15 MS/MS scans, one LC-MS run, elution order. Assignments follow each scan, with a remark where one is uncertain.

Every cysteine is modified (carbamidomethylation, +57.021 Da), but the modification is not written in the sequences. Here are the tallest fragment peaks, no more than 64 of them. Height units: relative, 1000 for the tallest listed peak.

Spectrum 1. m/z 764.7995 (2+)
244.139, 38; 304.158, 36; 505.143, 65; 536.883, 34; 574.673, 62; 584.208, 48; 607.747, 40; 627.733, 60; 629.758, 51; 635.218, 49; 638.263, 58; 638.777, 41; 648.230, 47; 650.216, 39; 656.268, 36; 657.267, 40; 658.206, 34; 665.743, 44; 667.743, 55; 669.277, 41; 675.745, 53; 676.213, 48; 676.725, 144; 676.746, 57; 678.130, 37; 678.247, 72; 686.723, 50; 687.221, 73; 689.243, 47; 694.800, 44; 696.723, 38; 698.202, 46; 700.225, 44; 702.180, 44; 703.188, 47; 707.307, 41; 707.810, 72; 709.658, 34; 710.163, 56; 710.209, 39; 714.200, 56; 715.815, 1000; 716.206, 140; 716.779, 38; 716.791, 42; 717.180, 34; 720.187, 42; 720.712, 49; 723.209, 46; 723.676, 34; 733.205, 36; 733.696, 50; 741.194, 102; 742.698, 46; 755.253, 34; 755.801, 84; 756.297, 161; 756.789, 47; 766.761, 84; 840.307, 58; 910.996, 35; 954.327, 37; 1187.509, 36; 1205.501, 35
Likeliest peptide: RS(+79.97)PSSEDDRDER (40%); RSPSS(+79.97)EDDRDER (25%); RSPS(+79.97)SEDDRDER (20%)
Fragment assignments for the first candidate: y2 = 304.16 | y10 = 1205.50 | b8 = 954.33 | y10-18 = 1187.51 | y11-17^2 = 678.25 | precursor-98^2 = 715.82 | precursor-18^2 = 755.80 | precursor-17^2 = 756.30

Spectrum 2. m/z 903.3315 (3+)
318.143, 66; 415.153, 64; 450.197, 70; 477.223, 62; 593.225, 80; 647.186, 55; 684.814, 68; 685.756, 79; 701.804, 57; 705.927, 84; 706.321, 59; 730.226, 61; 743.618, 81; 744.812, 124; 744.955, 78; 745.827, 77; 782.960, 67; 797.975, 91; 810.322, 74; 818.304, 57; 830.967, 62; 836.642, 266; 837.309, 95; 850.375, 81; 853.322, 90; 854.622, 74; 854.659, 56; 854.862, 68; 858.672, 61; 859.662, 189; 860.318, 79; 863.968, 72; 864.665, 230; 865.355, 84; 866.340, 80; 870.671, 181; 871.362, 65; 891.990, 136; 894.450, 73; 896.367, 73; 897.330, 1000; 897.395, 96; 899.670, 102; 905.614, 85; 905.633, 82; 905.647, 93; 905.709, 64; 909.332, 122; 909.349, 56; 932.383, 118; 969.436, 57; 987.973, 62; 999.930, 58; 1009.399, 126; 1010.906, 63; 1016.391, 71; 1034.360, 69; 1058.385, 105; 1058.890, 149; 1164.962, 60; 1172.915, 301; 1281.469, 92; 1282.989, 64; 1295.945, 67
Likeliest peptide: EAYNDS(+79.97)SDEESSSHHGPGVQCAHQ (25%); EAYNDSS(+79.97)DEESSSHHGPGVQCAHQ (20%); EAYNDSSDEESSS(+79.97)HHGPGVQCAHQ (5%); EAYNDSSDEESS(+79.97)SHHGPGVQCAHQ (5%)
Fragment assignments for the first candidate: y9^2 = 477.22 | y14^2 = 744.81 | y19^2 = 1058.39 | y21^2 = 1172.92 | y22^3 = 836.64 | y23^3 = 860.32 | b5 = 593.23 | b23^2 = 1281.47 | y16-17^2 = 865.36 | y19-98^2 = 1009.40 | precursor-98^3 = 870.67 | precursor-18^3 = 897.33 | y19^2 13C = 1058.89

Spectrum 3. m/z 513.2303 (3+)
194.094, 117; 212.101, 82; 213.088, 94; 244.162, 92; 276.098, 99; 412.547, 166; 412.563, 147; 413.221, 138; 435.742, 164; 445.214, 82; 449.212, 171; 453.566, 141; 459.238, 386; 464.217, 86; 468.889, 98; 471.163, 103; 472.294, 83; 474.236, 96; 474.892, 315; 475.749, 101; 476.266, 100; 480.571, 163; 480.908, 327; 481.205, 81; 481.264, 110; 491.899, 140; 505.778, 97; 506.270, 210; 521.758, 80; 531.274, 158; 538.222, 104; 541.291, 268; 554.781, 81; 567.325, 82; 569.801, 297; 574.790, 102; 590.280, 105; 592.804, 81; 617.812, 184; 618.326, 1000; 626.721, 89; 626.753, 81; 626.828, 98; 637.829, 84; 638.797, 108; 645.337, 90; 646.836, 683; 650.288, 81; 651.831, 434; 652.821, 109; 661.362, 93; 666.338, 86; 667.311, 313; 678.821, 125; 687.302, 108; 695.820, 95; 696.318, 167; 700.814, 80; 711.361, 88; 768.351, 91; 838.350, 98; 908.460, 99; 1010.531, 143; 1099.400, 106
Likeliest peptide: M(+15.99)GPGAAS(+79.97)GGERPNLK (90%)
Fragment assignments: y8^2 = 435.74 | y11^2 = 590.28 | y13^2 = 667.31 | y13^3 = 445.21 | y14^2 = 695.82 | y10-98 = 1010.53 | y10-98^2 = 505.78 | y11-98^2 = 541.29 | y12-98^2 = 569.80 | y13-98^2 = 618.33 | y14-98^2 = 646.84 | y14-17^2 = 687.30 | precursor-98^3 = 480.57 | precursor-64^3 = 491.90 | internal-GPG = 212.10

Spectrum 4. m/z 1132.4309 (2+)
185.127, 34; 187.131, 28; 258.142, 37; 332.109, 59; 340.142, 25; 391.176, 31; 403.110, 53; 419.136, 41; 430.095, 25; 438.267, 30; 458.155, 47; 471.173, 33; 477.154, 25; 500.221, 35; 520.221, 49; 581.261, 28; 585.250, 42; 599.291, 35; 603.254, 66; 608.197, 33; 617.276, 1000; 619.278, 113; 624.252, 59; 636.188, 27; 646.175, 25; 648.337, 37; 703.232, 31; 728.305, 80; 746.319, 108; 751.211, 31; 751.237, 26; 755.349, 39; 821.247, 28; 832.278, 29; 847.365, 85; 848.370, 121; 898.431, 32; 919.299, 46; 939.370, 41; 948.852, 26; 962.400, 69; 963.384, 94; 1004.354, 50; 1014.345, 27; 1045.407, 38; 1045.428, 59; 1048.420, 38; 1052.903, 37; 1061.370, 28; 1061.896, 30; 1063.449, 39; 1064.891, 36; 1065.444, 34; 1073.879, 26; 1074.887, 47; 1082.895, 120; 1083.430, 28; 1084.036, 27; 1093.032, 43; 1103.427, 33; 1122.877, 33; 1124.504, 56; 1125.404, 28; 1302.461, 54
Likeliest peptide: AISEDSGCDS(+79.97)VTDTEPEDEK (80%); AISEDSGCDSVT(+79.97)DTEPEDEK (10%); AISEDS(+79.97)GCDSVTDTEPEDEK (10%)
Fragment assignments for the first candidate: y3 = 391.18 | y4 = 520.22 | y5 = 617.28 | y6 = 746.32 | y7 = 847.37 | y8 = 962.40 | y9 = 1063.45 | b2 = 185.13 | b6 = 603.25 | b12 = 1302.46 | y2-18 = 258.14 | y6-18 = 728.31 | y9-18 = 1045.43 | b6-18 = 585.25 | b10-98 = 1004.35 | b11-98 = 1103.43 | precursor-98^2 = 1083.43 | internal-SED = 332.11 | internal-SEDS = 419.14 | internal-EPED = 471.17

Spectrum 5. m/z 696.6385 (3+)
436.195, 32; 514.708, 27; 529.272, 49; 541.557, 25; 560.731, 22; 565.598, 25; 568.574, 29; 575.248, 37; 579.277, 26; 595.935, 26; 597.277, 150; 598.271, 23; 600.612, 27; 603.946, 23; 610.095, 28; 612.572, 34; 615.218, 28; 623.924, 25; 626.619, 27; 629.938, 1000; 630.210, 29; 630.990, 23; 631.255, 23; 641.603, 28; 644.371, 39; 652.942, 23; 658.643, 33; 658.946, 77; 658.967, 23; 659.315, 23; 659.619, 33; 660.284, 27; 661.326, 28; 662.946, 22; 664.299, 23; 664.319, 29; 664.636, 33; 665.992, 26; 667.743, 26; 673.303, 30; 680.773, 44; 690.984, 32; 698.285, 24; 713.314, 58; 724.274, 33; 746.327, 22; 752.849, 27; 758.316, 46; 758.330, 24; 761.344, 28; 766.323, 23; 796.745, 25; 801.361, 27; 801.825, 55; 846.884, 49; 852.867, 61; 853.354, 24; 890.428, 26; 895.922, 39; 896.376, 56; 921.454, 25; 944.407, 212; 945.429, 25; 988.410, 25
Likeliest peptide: LSPSTSGPHS(+79.97)HDYLPQER (65%); LSPSTSGPHSHDY(+79.97)LPQER (15%); LSPSTS(+79.97)GPHSHDYLPQER (5%)
Fragment assignments for the first candidate: y4 = 529.27 | y12^2 = 758.32 | y13^2 = 801.83 | y16^2 = 944.41 | y16^3 = 629.94 | y17^3 = 658.95 | y13-98^2 = 752.85 | y15-98^2 = 846.88

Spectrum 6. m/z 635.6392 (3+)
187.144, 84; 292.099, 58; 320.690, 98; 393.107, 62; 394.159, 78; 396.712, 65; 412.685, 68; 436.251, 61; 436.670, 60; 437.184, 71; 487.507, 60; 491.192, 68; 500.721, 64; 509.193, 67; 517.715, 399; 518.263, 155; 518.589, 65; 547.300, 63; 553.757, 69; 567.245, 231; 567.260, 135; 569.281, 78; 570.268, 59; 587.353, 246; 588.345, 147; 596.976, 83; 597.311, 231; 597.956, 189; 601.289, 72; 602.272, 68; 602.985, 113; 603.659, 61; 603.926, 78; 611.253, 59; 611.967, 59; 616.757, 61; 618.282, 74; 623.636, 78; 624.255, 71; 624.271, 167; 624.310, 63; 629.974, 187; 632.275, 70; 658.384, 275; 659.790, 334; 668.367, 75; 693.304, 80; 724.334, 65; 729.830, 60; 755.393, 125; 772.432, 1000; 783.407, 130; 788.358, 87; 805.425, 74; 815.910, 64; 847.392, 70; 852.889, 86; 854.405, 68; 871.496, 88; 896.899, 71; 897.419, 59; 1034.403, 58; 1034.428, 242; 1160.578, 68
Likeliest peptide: ILTSVGSNVSFHCIY(+79.97)K (35%); ILTSVGSNVS(+79.97)FHCIYK (25%)
Fragment assignments for the first candidate: y7 = 1034.43 | y7^2 = 517.72 | y8^2 = 567.25 | y9^2 = 624.27 | b7 = 658.38 | b8 = 772.43 | b9 = 871.50 | b8-17 = 755.39 | precursor-98^3 = 602.99 | precursor-17^3 = 629.97

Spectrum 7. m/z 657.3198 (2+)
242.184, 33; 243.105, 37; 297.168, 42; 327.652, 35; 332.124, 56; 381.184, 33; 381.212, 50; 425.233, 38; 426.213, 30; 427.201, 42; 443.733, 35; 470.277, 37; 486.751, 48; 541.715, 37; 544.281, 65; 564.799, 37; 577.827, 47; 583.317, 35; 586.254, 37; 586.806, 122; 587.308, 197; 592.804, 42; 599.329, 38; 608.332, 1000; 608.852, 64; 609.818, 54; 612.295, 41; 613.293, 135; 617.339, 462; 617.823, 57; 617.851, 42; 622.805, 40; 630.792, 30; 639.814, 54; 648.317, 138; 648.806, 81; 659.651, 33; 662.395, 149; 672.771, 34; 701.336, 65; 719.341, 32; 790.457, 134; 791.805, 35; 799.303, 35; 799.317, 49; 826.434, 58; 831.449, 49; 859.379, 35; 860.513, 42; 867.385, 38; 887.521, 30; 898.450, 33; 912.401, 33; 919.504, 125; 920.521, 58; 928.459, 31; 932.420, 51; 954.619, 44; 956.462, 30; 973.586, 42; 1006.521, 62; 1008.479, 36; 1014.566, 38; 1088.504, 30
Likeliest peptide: ARS(+79.97)EQFINLR (99%)
Fragment assignments: y5 = 662.40 | y6 = 790.46 | y7 = 919.50 | b6 = 799.32 | b7 = 912.40 | y9-17^2 = 613.29 | b3-98 = 297.17 | b4-98 = 426.21 | b6-98 = 701.34 | b8-98 = 928.46 | precursor-98^2 = 608.33 | precursor-18^2 = 648.32 | precursor-17^2 = 648.81

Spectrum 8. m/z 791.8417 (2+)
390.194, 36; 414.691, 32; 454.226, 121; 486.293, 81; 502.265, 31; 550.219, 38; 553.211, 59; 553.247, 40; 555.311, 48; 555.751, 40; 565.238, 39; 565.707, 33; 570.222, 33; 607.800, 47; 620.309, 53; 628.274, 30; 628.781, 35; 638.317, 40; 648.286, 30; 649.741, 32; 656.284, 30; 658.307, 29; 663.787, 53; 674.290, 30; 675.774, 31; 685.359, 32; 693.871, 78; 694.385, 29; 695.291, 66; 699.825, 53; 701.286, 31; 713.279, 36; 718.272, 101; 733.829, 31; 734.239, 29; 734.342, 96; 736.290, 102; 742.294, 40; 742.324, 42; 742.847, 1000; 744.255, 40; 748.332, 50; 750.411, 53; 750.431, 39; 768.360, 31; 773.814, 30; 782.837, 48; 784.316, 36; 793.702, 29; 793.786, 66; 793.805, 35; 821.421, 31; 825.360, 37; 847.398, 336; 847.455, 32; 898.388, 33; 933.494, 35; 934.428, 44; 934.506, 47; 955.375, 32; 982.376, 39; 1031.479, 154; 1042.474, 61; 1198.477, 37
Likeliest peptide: SPSLS(+79.97)PSPPS(+79.97)PLEK (98%)
Fragment assignments: y4 = 486.29 | y7 = 847.40 | y8 = 934.43 | y9 = 1031.48 | y10 = 1198.48 | y11^2 = 656.28 | y13^2 = 748.33 | b7 = 736.29 | y5-98 = 555.31 | y9-98 = 933.49 | b5-98 = 454.23 | b7-98 = 638.32 | precursor-18^2 = 782.84 | internal-PPS(+79.97)PLE = 701.29

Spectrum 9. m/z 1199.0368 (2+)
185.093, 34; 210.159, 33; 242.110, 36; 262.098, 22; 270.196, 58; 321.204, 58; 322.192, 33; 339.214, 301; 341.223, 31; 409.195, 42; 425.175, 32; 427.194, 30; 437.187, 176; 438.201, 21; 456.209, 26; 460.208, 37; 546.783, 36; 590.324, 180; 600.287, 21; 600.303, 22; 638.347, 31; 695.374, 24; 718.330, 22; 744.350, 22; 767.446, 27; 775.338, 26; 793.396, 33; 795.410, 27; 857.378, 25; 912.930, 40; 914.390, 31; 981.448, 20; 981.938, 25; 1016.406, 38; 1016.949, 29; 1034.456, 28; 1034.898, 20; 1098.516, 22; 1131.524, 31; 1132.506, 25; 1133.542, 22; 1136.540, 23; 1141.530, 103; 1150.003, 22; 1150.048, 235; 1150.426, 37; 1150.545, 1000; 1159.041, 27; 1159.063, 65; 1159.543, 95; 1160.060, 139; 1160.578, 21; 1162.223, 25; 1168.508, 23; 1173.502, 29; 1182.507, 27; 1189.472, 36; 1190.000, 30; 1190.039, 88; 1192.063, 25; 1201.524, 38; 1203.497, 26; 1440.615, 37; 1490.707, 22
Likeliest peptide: RLS(+79.97)PPSSSAASSYSFSDLNSTR (60%)
Fragment assignments: y5 = 590.32 | b2 = 270.20 | b3 = 437.19 | b6 = 718.33 | b10 = 1034.46 | y4-17 = 460.21 | y14-18^2 = 744.35 | b3-98 = 339.21 | b14-18 = 1440.62 | a3 = 409.20 | precursor-98^2 = 1150.05 | precursor-18^2 = 1190.04 | internal-PPSSS = 456.21

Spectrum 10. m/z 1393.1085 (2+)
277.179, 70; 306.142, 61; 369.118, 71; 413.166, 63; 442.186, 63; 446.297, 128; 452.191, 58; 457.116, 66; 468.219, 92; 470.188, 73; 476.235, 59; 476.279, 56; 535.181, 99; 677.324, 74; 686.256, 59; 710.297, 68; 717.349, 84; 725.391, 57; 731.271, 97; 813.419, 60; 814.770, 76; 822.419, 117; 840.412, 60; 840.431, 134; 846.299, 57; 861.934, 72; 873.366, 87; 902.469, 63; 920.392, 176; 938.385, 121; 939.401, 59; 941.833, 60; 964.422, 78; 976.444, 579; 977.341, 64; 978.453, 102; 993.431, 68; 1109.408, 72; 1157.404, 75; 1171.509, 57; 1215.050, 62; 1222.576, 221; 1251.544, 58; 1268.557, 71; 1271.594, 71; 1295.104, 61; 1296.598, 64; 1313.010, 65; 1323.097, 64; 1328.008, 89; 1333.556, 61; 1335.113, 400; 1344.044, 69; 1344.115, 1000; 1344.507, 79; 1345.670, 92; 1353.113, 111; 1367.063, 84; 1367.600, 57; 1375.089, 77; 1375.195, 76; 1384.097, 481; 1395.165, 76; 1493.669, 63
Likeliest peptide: EDSRGS(+79.97)LIPEGATGFPDQGNTGENTR (30%); EDS(+79.97)RGSLIPEGATGFPDQGNTGENTR (30%)
Fragment assignments for the first candidate: y6 = 677.32 | y9 = 976.44 | y14 = 1493.67 | b8 = 938.39 | y11-17 = 1171.51 | b8-98 = 840.41 | b8-18 = 920.39 | precursor-98^2 = 1344.12 | precursor-18^2 = 1384.10

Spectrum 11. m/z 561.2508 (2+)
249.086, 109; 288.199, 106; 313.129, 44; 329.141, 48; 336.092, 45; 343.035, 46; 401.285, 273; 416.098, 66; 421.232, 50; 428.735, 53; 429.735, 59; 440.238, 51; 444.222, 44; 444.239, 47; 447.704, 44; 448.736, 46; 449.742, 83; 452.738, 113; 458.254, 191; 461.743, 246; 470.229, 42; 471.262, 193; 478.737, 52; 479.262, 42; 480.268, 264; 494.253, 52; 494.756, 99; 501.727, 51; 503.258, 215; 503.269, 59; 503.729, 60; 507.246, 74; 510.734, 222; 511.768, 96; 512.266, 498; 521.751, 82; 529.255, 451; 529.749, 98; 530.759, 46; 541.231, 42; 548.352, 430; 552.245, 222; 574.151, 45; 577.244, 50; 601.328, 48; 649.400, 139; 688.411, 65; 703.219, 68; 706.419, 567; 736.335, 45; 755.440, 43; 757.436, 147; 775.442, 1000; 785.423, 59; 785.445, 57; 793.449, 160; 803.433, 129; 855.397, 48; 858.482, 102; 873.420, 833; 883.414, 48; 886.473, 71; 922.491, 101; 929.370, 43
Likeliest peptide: TM(+15.99)S(+79.97)GTFLLR (99%)
Fragment assignments: y2 = 288.20 | y3 = 401.29 | y4 = 548.35 | y5 = 649.40 | y6 = 706.42 | y7 = 873.42 | y8^2 = 510.73 | b2 = 249.09 | b5 = 574.15 | y6-18 = 688.41 | y7-98 = 775.44 | y7-18 = 855.40 | y8-98 = 922.49 | y8-98^2 = 461.74 | y8-18^2 = 501.73 | b6-18 = 703.22 | b7-98 = 736.34 | b8-18 = 929.37 | precursor-98^2 = 512.27 | precursor-64^2 = 529.26 | precursor-18^2 = 552.25

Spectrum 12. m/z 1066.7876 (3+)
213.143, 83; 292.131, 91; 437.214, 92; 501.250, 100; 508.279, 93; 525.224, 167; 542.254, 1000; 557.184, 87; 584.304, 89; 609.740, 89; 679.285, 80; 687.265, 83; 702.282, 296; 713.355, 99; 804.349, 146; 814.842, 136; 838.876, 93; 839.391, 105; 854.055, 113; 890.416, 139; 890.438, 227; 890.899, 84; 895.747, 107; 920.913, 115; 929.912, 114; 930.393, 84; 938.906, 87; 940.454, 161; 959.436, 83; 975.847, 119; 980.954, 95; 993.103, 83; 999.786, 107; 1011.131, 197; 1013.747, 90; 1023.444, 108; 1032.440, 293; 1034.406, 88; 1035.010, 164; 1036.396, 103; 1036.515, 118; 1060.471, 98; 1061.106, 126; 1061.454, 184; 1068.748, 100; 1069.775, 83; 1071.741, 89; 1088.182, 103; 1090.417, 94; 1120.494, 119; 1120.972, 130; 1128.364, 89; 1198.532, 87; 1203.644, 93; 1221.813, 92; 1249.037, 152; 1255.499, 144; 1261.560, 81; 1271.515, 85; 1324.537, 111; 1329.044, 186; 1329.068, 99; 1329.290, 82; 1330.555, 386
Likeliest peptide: ALRDGAELGEAGGST(+79.97)PNTVTMEMQCPPGNAS (30%); ALRDGAELGEAGGS(+79.97)TPNTVTMEMQCPPGNAS (15%); ALRDGAELGEAGGSTPNT(+79.97)VTMEMQCPPGNAS (10%); ALRDGAELGEAGGSTPNTVT(+79.97)MEMQCPPGNAS (5%)
Fragment assignments for the first candidate: y6 = 542.25 | y7 = 702.28 | y10 = 1090.42 | b6 = 584.30 | b7 = 713.36 | b17^2 = 838.88 | b19^2 = 938.91 | b24^2 = 1249.04 | b25^2 = 1329.04 | y6-17 = 525.22 | b19-18^2 = 929.91 | b19-17^2 = 930.39 | b20-98^2 = 940.45 | precursor-17^3 = 1061.11 | internal-PPGNA = 437.21

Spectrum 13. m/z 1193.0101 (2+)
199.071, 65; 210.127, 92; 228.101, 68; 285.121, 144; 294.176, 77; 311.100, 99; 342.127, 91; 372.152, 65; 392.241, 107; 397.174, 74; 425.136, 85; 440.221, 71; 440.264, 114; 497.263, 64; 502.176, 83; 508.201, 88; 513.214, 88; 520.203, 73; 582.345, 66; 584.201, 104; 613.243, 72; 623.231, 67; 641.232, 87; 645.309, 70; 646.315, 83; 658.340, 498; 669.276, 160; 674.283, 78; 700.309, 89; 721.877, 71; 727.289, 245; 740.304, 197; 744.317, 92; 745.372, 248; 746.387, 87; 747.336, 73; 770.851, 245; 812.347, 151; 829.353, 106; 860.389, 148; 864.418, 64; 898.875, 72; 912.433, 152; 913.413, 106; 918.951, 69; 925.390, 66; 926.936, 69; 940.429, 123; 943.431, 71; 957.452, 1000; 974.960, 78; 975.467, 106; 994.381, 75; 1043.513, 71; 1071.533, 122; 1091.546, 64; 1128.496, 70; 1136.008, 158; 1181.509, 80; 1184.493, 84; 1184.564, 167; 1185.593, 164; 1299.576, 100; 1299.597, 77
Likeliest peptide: NSTLSDS(+79.97)GMIDNLPDSPDEVAK (35%); NSTLS(+79.97)DSGMIDNLPDSPDEVAK (20%); NS(+79.97)TLSDSGMIDNLPDSPDEVAK (20%); NST(+79.97)LSDSGMIDNLPDSPDEVAK (10%)
Fragment assignments for the first candidate: y6 = 658.34 | y7 = 745.37 | y8 = 860.39 | y9 = 957.45 | y11 = 1184.56 | y12 = 1299.60 | y21^2 = 1136.01 | y9-17 = 940.43 | b3-18 = 285.12 | b8-98 = 744.32 | precursor-17^2 = 1184.49 | internal-PDE = 342.13 | internal-PDSP = 397.17

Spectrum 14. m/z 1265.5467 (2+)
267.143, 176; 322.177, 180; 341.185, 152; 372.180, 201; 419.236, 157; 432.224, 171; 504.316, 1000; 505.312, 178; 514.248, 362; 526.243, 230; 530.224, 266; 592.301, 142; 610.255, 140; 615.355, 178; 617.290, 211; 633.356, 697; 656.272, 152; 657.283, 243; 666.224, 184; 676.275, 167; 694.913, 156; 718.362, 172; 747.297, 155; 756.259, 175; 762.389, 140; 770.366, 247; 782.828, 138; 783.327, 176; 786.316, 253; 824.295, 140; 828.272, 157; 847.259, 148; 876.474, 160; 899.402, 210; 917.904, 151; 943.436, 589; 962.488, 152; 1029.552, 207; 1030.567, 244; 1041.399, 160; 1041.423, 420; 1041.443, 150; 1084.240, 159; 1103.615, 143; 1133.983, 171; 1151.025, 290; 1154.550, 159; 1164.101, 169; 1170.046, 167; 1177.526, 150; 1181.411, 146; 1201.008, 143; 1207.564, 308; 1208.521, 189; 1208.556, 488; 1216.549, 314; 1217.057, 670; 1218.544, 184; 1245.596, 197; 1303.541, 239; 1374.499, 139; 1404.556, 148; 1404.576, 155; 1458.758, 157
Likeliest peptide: LPSTDQQESCSST(+79.97)PGLEEPLFK (50%); LPSTDQQESCSS(+79.97)TPGLEEPLFK (25%); LPSTDQQESCS(+79.97)STPGLEEPLFK (10%); LPSTDQQES(+79.97)CSSTPGLEEPLFK (5%)
Fragment assignments for the first candidate: y4 = 504.32 | y5 = 633.36 | y6 = 762.39 | y9 = 1029.55 | b5 = 514.25 | b7 = 770.37 | b8 = 899.40 | y5-18 = 615.36 | precursor-98^2 = 1216.55 | internal-PGLEE = 526.24 | internal-PSTDQQ = 657.28 | precursor-98^2 13C = 1217.06

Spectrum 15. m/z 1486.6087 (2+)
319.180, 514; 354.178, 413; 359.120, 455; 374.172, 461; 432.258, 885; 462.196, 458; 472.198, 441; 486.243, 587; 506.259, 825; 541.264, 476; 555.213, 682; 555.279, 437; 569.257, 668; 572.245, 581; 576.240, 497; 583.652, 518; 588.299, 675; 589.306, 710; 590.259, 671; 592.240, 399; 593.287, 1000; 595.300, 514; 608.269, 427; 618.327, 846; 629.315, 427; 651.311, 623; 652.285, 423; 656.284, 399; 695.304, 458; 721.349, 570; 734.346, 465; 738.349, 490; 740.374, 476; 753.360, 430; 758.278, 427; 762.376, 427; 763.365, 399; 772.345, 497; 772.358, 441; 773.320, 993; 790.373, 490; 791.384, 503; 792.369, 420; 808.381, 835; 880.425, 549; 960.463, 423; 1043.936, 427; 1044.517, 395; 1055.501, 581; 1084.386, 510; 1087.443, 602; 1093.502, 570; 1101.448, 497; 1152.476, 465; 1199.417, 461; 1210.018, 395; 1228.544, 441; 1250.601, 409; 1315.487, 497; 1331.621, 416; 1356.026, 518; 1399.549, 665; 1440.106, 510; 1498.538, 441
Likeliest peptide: GYTALSQSPDENLVSLDS(+79.97)DS(+79.97)DGELGSR (80%)
Fragment assignments: y4 = 432.26 | y6 = 618.33 | b5 = 506.26 | b6 = 593.29 | b7 = 721.35 | b8 = 808.38 | y10-98 = 1084.39 | y11-98 = 1199.42 | y13-98 = 1399.55 | b8-18 = 790.37 | internal-DEN = 359.12 | internal-PDENL = 569.26 | b8-18 13C = 791.38

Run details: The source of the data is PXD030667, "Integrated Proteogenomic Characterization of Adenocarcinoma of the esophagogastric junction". The sample was sourced from Homo sapiens. Proteins were cut into peptides with trypsin. Spectra were acquired on autoflex.